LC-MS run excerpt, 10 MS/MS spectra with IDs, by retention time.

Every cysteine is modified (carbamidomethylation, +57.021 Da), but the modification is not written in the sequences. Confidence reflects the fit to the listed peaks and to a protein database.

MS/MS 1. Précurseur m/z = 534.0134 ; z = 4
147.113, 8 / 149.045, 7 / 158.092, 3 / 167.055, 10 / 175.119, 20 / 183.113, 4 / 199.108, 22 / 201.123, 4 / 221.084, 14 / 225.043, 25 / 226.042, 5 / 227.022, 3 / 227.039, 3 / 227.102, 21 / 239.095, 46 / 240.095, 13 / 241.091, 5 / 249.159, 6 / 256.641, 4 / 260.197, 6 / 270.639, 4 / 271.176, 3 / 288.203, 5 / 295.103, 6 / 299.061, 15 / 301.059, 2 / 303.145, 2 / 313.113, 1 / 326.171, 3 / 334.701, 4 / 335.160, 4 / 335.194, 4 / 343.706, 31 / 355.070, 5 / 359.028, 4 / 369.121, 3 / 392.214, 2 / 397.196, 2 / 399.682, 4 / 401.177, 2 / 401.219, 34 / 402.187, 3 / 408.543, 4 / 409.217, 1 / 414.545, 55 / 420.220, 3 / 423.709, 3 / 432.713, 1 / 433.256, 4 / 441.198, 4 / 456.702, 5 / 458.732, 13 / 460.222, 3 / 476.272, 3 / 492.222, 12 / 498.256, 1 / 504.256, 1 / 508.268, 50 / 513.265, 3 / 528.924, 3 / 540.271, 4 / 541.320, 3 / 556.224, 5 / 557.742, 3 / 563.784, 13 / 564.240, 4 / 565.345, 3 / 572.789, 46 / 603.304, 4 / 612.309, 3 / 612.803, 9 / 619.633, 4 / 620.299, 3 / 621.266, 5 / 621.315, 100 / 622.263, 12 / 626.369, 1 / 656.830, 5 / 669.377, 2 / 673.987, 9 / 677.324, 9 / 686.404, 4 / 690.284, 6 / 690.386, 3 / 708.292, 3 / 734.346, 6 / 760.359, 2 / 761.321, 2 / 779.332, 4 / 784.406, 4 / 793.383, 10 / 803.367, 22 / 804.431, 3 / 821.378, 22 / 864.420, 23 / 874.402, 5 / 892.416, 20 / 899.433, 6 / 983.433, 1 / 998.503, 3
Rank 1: LYREDGSAPEVDDQNRLR
Confidence: 99%
Peak labels:
175.119: y1
288.203: y2
686.404: y5
343.706: y5++
401.219: y6++
458.732: y7++
508.268: y8++
572.789: y9++
621.315: y10++
414.545: y10+++
656.830: y11++
619.633: y16+++
673.987: y17+++
433.256: b3
677.324: b5
734.346: b6
821.378: b7
892.416: b8
158.092: y1-NH3
271.176: y2-NH3
541.320: y4-NH3
669.377: y5-NH3
335.194: y5-NH3++
784.406: y6-NH3
392.214: y6-H2O++
899.433: y7-NH3
998.503: y8-NH3
563.784: y9-H2O++
612.309: y10-H2O++
612.803: y10-NH3++
803.367: b7-H2O
402.187: b7-H2O++
874.402: b8-H2O
249.159: a2
793.383: a7
864.420: a8
199.108: internal PE-CO
227.102: internal PE
326.171: internal PEV
401.177: internal RED
441.198: internal PEVD
556.224: internal PEVDD
564.240: internal YRED

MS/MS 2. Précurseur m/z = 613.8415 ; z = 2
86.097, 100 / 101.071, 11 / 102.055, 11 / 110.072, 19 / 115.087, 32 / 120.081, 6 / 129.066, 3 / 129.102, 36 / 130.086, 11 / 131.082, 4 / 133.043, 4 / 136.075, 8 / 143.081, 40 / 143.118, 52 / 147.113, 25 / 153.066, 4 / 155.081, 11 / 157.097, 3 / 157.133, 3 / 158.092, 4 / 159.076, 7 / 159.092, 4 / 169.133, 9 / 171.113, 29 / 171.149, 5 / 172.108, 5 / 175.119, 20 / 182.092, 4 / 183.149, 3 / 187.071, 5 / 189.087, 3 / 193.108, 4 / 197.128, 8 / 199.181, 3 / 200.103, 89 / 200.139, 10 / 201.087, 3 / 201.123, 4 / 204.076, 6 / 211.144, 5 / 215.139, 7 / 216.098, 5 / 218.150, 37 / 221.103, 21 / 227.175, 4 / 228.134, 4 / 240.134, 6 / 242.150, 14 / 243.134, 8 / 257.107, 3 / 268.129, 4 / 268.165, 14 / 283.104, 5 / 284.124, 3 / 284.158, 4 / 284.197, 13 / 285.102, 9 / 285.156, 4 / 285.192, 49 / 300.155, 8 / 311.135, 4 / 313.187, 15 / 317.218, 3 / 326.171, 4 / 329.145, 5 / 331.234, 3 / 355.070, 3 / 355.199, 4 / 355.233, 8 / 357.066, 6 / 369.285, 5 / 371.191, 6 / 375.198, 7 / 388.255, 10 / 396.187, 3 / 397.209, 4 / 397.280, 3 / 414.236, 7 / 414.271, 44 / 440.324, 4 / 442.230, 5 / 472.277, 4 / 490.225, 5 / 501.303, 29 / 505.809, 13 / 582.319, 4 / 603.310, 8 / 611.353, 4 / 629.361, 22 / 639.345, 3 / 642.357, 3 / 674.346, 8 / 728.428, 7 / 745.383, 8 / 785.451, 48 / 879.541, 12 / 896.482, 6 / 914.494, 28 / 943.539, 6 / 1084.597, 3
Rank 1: AAGLEGVQSPVAK
Confidence: 99%
Peak labels:
147.113: y1
218.150: y2
317.218: y3
414.271: y4
501.303: y5
629.361: y6
728.428: y7
785.451: y8
914.494: y9
1084.597: y11
143.081: b2
200.103: b3
313.187: b4
442.230: b5
129.102: y1-H2O
130.086: y1-NH3
200.139: y2-H2O
201.123: y2-NH3
611.353: y6-H2O
896.482: y9-H2O
182.092: b3-H2O
115.087: a2
172.108: a3
285.192: a4
414.236: a5
129.066: internal AG
143.118: internal GL-CO
157.097: internal GV
159.076: internal EG-CO
169.133: internal PV-CO
171.113: internal GL
187.071: internal EG
197.128: internal PV
215.139: internal LE-CO
216.098: internal QS
228.134: internal VQ
242.150: internal AGL
243.134: internal LE
268.165: internal PVA
284.158: internal SPV
285.156: internal GVQ
300.155: internal GLE
355.199: internal SPVA
371.191: internal AGLE
86.097: immonium L/I
101.071: immonium Q
102.055: immonium E

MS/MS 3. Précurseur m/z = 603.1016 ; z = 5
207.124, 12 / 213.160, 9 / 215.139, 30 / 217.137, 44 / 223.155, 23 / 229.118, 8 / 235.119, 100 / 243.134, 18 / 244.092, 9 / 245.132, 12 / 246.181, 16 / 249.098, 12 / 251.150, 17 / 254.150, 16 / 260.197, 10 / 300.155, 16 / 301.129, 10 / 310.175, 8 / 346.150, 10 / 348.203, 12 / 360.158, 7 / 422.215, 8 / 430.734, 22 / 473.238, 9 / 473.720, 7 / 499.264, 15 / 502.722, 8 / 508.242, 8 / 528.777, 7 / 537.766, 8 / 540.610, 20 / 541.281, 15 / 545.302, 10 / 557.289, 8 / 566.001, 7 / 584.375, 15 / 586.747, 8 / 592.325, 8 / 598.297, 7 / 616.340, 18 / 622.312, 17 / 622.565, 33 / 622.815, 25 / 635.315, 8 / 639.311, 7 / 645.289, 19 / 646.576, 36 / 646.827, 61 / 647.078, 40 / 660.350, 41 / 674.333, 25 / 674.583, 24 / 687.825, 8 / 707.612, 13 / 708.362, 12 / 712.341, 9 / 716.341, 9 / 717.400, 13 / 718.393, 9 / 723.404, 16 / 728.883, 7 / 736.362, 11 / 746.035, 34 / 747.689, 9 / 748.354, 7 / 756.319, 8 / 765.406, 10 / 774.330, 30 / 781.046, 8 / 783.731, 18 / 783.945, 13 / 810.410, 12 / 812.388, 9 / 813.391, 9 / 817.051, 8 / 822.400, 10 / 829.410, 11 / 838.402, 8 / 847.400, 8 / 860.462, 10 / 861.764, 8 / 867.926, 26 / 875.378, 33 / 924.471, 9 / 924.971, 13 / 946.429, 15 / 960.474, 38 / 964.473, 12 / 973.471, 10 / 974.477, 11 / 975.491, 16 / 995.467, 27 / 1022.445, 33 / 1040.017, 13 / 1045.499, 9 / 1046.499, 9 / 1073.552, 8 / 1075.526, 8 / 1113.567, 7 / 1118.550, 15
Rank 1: DALEPHISAETLDYHHGKHHNTYVVK
Confidence: 99%
Peak labels:
246.181: y2
723.404: y6
860.462: y7
430.734: y7++
499.264: y8++
660.350: y11++
728.883: y12++
810.410: y13++
540.610: y13+++
867.926: y14++
924.471: y15++
1118.550: y19++
746.035: y19+++
783.731: y20+++
829.410: y21+++
861.764: y22+++
300.155: b3
508.242: b5-H2O
1045.499: b10-H2O
687.825: b13-H2O++
348.203: internal PHI
635.315: internal PHISAE
924.971: y15++ isotope
1046.499: b10-H2O isotope

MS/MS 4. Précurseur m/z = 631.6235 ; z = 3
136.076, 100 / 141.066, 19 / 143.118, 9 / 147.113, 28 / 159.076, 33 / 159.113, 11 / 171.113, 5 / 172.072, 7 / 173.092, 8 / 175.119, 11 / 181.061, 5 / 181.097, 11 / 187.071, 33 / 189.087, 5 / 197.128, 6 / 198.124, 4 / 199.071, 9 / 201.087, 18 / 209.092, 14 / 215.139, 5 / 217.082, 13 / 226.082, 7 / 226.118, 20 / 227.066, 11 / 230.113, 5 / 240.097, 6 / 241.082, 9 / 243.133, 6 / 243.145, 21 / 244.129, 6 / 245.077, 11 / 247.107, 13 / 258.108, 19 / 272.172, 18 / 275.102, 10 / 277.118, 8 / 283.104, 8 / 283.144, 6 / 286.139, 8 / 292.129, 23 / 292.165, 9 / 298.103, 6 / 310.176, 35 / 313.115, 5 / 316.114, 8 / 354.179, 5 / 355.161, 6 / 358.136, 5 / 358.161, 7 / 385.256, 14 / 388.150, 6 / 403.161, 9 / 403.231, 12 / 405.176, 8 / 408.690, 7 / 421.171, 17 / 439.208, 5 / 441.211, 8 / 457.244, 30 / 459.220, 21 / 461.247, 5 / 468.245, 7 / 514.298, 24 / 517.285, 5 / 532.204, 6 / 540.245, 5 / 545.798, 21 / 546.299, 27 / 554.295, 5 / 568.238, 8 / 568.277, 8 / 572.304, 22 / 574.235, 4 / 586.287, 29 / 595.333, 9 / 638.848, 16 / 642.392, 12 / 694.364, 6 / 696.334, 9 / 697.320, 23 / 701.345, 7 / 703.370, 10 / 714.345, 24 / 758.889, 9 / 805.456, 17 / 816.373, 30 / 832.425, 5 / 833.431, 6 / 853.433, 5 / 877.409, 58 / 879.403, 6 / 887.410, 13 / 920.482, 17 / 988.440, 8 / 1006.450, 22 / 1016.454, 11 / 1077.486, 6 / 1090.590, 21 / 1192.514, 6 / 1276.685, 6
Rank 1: NKSEIEDAEYQEFYK
Confidence: 98%
Peak labels:
147.113: y1
310.176: y2
457.244: y3
586.287: y4
714.345: y5
877.409: y6
439.208: y6++
1006.450: y7
1077.486: y8
1192.514: y9
243.145: b2
459.220: b4
230.113: b4++
572.304: b5
701.345: b6
816.373: b7
408.690: b7++
887.410: b8
1016.454: b9
292.165: y2-H2O
568.277: y4-H2O
696.334: y5-H2O
697.320: y5-NH3
988.440: y7-H2O
226.118: b2-NH3
441.211: b4-H2O
554.295: b5-H2O
173.092: internal AE-CO
189.087: internal SE-CO
199.071: internal SE-H2O
201.087: internal AE
215.139: internal EI-CO
217.082: internal SE
227.066: internal ED-H2O
240.097: internal QE-H2O
243.133: internal EI
245.077: internal ED
258.108: internal QE
277.118: internal EF
292.129: internal YQ
298.103: internal EDA-H2O
316.114: internal EDA
358.161: internal IED
403.161: internal EYQ-H2O
405.176: internal QEF
421.171: internal EYQ
568.238: internal YQEF
136.076: immonium Y
Probably co-isolated: GEGNQESVGLDYKELPR (3+), giving y1 175.119, b2 187.071, y2 272.172, b4 358.136, y3 385.256, y4 514.298, y5 642.392, y6 805.456, y7 920.482, y9 1090.590, y11 1276.685

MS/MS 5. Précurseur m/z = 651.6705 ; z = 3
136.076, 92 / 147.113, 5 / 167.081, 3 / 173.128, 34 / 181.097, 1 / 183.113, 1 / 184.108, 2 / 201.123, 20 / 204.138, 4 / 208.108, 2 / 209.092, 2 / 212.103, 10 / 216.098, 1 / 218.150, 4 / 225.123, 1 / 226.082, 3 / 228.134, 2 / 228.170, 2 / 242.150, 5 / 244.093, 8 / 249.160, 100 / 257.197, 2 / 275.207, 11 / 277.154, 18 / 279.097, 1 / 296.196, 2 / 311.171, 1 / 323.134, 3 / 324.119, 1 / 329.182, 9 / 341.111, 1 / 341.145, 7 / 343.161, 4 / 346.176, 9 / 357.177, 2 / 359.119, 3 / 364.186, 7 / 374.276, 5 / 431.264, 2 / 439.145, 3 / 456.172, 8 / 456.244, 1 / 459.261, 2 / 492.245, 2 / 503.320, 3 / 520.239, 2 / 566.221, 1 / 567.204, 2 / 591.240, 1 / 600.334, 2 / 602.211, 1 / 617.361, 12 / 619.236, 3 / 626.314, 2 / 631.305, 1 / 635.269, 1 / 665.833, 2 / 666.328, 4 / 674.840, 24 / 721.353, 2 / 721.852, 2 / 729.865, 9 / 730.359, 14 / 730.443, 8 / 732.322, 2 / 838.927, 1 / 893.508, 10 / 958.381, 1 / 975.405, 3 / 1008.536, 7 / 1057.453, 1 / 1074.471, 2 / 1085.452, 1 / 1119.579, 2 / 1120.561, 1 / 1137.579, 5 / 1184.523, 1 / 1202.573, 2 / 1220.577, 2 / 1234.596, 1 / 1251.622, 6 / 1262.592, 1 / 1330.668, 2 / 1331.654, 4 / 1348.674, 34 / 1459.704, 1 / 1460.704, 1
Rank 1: YISLQPNEDYINEVKK
Confidence: 99%
Peak labels:
147.113: y1
275.207: y2
374.276: y3
503.320: y4
617.361: y5
730.443: y6
893.508: y7
1008.536: y8
1137.579: y9
1251.622: y10
626.314: y10++
1348.674: y11
674.840: y11++
838.927: y14++
277.154: b2
364.186: b3
257.197: y2-H2O
600.334: y5-NH3
1120.561: y9-NH3
1234.596: y10-NH3
1330.668: y11-H2O
1331.654: y11-NH3
665.833: y11-H2O++
666.328: y11-NH3++
1459.704: y12-NH3
729.865: y12-H2O++
730.359: y12-NH3++
346.176: b3-H2O
459.261: b4-H2O
249.160: a2
173.128: internal IS-CO
183.113: internal IS-H2O
184.108: internal PN-CO
201.123: internal IS
212.103: internal PN
216.098: internal NE-CO
226.082: internal NE-H2O
228.134: internal IN
228.170: internal VK
242.150: internal LQ
244.093: internal NE
279.097: internal DY
311.171: internal SLQ-H2O
323.134: internal PNE-H2O
329.182: internal SLQ
341.111: internal NED-H2O
341.145: internal PNE
343.161: internal NEV
357.177: internal INE
359.119: internal NED
456.172: internal PNED
456.244: internal INEV
520.239: internal YINE
619.236: internal PNEDY
732.322: internal PNEDYI
136.076: immonium Y
1460.704: y12-NH3 isotope

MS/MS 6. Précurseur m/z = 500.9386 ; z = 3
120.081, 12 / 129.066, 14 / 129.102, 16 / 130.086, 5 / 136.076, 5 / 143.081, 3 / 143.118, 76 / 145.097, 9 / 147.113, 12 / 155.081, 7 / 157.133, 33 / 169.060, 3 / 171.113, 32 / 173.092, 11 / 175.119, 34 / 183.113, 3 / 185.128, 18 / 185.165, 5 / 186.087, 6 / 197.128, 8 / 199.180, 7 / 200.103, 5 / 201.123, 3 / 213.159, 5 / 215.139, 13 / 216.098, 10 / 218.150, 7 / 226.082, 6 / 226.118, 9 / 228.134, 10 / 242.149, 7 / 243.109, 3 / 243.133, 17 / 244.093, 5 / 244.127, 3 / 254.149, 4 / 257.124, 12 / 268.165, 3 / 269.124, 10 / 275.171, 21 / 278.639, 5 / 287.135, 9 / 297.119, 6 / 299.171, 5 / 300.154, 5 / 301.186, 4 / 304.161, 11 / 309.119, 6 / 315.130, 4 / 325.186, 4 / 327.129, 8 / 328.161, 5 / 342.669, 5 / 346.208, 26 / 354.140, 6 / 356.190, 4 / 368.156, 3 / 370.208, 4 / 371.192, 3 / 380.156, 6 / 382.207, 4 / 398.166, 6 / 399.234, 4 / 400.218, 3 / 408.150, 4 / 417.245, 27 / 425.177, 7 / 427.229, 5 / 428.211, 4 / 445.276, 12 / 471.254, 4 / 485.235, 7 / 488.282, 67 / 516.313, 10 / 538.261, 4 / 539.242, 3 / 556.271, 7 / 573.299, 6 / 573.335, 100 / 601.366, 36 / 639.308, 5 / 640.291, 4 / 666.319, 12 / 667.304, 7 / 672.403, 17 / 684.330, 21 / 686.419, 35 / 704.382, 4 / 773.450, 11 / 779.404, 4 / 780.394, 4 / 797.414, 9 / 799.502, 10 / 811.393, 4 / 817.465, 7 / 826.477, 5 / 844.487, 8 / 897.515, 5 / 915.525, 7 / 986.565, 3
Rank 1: GLENTAAATAIAIER
Confidence: 99%
Peak labels:
175.119: y1
304.161: y2
417.245: y3
488.282: y4
601.366: y5
301.186: y5++
672.403: y6
773.450: y7
844.487: y8
915.525: y9
986.565: y10
171.113: b2
300.154: b3
287.135: y2-NH3
399.234: y3-H2O
400.218: y3-NH3
471.254: y4-NH3
826.477: y8-H2O
897.515: y9-H2O
639.308: b7-H2O
640.291: b7-NH3
811.393: b9-H2O
143.118: a2
226.118: internal TAA-H2O
244.127: internal TAA

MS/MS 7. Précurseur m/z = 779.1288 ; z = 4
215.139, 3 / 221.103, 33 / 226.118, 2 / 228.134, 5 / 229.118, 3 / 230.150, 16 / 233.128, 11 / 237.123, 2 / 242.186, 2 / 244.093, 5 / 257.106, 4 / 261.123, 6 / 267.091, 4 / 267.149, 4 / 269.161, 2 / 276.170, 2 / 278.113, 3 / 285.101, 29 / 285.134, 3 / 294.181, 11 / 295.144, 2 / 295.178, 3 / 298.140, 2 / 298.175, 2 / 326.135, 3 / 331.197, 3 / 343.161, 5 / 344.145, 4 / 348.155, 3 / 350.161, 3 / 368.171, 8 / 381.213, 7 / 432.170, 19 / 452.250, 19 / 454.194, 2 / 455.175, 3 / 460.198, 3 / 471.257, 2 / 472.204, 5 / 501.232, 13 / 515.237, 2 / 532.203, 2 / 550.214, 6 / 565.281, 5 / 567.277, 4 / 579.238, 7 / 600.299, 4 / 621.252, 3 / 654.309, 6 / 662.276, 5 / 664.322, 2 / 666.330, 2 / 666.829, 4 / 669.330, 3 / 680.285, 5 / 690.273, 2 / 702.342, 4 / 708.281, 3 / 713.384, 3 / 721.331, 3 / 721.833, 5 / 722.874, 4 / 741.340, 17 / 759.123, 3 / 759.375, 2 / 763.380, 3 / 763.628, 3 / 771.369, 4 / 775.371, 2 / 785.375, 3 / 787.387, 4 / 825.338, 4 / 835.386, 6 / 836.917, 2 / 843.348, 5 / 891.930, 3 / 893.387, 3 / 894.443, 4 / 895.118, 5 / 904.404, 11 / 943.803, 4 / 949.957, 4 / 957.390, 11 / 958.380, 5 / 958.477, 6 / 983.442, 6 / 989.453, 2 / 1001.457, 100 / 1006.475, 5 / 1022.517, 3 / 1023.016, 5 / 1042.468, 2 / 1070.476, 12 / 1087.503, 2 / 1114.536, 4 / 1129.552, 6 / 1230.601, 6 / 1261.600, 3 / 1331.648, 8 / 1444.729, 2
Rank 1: M(ox)HFFTYNLKQDVEITTKPYSSDASFK
Confidence: 99%
Peak labels:
294.181: y2
381.213: y3
452.250: y4
567.277: y5
654.309: y6
741.340: y7
904.404: y8
1001.457: y9
501.232: y9++
1129.552: y10
565.281: y10++
1230.601: y11
1331.648: y12
666.330: y12++
1444.729: y13
722.874: y13++
787.387: y14++
836.917: y15++
894.443: y16++
1022.517: y18++
943.803: y24+++
285.101: b2
432.170: b3
579.238: b4
680.285: b5
843.348: b6
957.390: b7
1070.476: b8
721.331: b11++
835.386: b13++
891.930: b14++
276.170: y2-H2O
983.442: y9-H2O
949.957: y17-NH3++
221.103: b2-CH4SO
267.091: b2-H2O
368.171: b3-CH4SO
515.237: b4-CH4SO
662.276: b5-H2O
825.338: b6-H2O
1006.475: b8-CH4SO
257.106: a2
215.139: internal IT
228.134: internal NL
229.118: internal VE
230.150: internal TK
233.128: internal PY-CO
242.186: internal LK
244.093: internal QD
261.123: internal PY
267.149: internal FF-CO
278.113: internal YN
285.134: internal HF
295.144: internal FF
326.135: internal DVE-H2O
331.197: internal TTK
343.161: internal QDV
344.145: internal DVE
348.155: internal PYS
471.257: internal KQDV
472.204: internal QDVE
550.214: internal PYSSD
621.252: internal PYSSDA
721.833: b11++ isotope
1023.016: y18++ isotope

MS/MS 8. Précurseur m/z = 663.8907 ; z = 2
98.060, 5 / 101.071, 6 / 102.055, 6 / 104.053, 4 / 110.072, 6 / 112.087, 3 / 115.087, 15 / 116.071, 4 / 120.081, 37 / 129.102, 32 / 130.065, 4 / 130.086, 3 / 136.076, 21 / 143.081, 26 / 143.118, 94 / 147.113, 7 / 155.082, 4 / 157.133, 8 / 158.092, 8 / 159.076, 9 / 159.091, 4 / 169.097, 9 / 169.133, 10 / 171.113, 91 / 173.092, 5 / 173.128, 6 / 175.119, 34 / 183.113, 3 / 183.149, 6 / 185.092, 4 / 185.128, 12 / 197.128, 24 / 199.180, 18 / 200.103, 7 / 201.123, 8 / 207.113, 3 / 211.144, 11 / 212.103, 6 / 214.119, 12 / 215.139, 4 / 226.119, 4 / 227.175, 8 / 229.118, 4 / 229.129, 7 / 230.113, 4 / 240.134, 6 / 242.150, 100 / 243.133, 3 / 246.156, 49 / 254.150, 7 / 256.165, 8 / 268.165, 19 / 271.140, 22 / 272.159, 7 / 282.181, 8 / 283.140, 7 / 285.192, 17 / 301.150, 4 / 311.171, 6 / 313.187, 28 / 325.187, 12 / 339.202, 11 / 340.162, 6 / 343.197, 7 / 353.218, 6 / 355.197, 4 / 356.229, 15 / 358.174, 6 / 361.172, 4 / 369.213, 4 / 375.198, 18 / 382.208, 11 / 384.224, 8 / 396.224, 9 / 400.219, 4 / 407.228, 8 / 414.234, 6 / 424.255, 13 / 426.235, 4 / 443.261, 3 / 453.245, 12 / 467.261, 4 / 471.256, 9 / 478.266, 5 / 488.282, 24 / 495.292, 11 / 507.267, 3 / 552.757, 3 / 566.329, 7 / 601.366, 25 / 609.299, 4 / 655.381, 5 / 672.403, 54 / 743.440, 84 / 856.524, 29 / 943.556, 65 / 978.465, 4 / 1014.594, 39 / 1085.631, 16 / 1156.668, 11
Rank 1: GIAAASLAAILEAR
Confidence: 99%
Peak labels:
175.119: y1
246.156: y2
375.198: y3
488.282: y4
601.366: y5
672.403: y6
743.440: y7
856.524: y8
943.556: y9
1014.594: y10
1085.631: y11
1156.668: y12
171.113: b2
242.150: b3
313.187: b4
384.224: b5
471.256: b6
655.381: b8
158.092: y1-NH3
229.129: y2-NH3
358.174: y3-NH3
453.245: b6-H2O
566.329: b7-H2O
143.118: a2
285.192: a4
356.229: a5
443.261: a6
115.087: internal AA-CO
143.081: internal AA
157.133: internal IA-CO
159.076: internal AS
173.128: internal SL-CO
183.113: internal SL-H2O
185.128: internal IA
199.180: internal IL-CO
201.123: internal SL
212.103: internal AAS-H2O
214.119: internal AAA
215.139: internal LE-CO
227.175: internal IL
230.113: internal AAS
243.133: internal LE
254.150: internal ASL-H2O
256.165: internal IAA
272.159: internal ASL
301.150: internal AAAS
343.197: internal AASL
102.055: immonium E
112.087: immonium R-NH3

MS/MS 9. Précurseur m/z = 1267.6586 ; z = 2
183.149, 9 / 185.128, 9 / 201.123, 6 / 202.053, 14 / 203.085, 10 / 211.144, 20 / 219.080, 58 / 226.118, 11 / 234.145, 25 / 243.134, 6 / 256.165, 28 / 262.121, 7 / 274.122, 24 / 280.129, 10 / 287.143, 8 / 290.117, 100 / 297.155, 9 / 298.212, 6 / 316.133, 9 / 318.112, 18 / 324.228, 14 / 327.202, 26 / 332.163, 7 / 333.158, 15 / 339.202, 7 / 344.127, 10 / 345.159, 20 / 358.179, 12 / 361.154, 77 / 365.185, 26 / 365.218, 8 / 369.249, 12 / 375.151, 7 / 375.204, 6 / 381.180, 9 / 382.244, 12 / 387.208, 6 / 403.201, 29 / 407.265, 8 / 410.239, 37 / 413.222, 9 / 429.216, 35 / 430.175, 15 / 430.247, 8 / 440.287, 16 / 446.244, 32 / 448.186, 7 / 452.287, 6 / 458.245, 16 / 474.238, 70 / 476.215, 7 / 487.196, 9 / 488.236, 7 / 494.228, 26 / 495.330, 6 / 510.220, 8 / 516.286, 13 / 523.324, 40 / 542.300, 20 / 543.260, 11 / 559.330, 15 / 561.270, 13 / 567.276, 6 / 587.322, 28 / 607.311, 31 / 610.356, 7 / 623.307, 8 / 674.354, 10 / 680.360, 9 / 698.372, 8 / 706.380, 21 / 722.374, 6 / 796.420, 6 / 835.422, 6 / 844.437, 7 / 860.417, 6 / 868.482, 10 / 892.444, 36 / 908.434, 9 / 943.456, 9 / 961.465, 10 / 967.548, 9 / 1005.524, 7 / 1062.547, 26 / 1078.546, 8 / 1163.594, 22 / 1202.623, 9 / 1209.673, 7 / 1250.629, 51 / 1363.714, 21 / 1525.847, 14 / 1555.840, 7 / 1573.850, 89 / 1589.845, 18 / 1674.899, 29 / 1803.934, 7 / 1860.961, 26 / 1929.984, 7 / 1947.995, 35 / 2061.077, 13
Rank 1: AM(ox)AALLSGETPLLSTGLGEVLEMSK
Confidence: 99%
Peak labels:
234.145: y2
365.185: y3
494.228: y4
607.311: y5
706.380: y6
835.422: y7
892.444: y8
1005.524: y9
1062.547: y10
1163.594: y11
1250.629: y12
1363.714: y13
1573.850: y15
1674.899: y16
1803.934: y17
1860.961: y18
1947.995: y19
2061.077: y20
219.080: b2
290.117: b3
361.154: b4
474.238: b5
587.322: b6
674.354: b7
860.417: b9
961.465: b10
476.215: y4-H2O
1555.840: y15-H2O
1929.984: y19-H2O
226.118: b3-CH4SO
297.155: b4-CH4SO
410.239: b5-CH4SO
523.324: b6-CH4SO
610.356: b7-CH4SO
796.420: b9-CH4SO
943.456: b10-H2O
262.121: a3
333.158: a4
446.244: a5
559.330: a6
183.149: internal PL-CO
185.128: internal AL
201.123: internal LS
211.144: internal PL
243.134: internal LE
256.165: internal AAL
298.212: internal ALL
324.228: internal PLL
369.249: internal AALL
375.151: internal SGET
403.201: internal M(ox)AAL

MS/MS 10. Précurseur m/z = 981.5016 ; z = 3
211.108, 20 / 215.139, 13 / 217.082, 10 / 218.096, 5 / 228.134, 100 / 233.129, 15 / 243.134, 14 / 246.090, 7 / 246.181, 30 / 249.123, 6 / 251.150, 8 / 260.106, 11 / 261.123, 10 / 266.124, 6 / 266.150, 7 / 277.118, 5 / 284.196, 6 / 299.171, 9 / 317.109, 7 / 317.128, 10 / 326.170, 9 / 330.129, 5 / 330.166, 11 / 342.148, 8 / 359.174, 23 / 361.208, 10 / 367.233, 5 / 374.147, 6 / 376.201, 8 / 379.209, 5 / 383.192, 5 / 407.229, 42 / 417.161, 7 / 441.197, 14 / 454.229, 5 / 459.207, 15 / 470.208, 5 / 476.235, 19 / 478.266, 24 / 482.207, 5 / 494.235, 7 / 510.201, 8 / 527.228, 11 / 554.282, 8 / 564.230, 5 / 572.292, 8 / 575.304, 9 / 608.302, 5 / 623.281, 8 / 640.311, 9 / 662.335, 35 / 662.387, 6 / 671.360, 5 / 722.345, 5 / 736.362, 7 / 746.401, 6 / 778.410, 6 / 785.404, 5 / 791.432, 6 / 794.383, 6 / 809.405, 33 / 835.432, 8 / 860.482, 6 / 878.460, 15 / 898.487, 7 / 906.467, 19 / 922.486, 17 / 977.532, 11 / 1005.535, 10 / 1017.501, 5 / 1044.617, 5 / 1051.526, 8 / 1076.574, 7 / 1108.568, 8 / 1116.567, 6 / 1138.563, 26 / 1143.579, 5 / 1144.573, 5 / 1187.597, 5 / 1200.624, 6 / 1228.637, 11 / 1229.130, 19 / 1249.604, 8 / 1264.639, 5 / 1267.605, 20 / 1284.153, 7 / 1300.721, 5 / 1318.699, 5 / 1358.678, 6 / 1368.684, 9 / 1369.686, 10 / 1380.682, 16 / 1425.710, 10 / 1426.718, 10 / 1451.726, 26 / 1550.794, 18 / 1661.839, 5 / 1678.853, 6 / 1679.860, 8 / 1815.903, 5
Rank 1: LNMQGLLEDLHQVAIESELFSVDDVK
Confidence: 99%
Peak labels:
246.181: y2
361.208: y3
476.235: y4
575.304: y5
662.335: y6
809.405: y7
922.486: y8
1051.526: y9
1138.563: y10
1267.605: y11
1380.682: y12
1451.726: y13
1550.794: y14
1678.853: y15
1815.903: y16
1143.579: y20++
1228.637: y22++
228.134: b2
359.174: b3
1264.639: b11
459.207: y4-NH3
1249.604: y11-H2O
1661.839: y15-NH3
1284.153: y23-NH3++
211.108: b2-NH3
342.148: b3-NH3
470.208: b4-NH3
527.228: b5-NH3
640.311: b6-NH3
215.139: internal LE-CO
217.082: internal ES
218.096: internal NM-CO
243.134: internal LE
246.090: internal NM
251.150: internal LH
260.106: internal MQ
266.124: internal HQ
284.196: internal GLL
299.171: internal QGL
317.128: internal MQG
330.129: internal VDD
330.166: internal IES
374.147: internal NMQ
379.209: internal LHQ
417.161: internal SVDD
494.235: internal DLHQ
1229.130: y22++ isotope
1679.860: y15 isotope

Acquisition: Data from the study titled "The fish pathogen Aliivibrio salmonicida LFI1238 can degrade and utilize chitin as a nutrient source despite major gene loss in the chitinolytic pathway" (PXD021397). Species of origin: Aliivibrio salmonicida LFI1238. Sample details: strain: LFI1238; medium: minimal medium with 1% beta-chitin as sole carbon source; time: mid-exponential phase. Cleavage enzyme: trypsin. MS/MS on Q Exactive, fragmentation by HCD.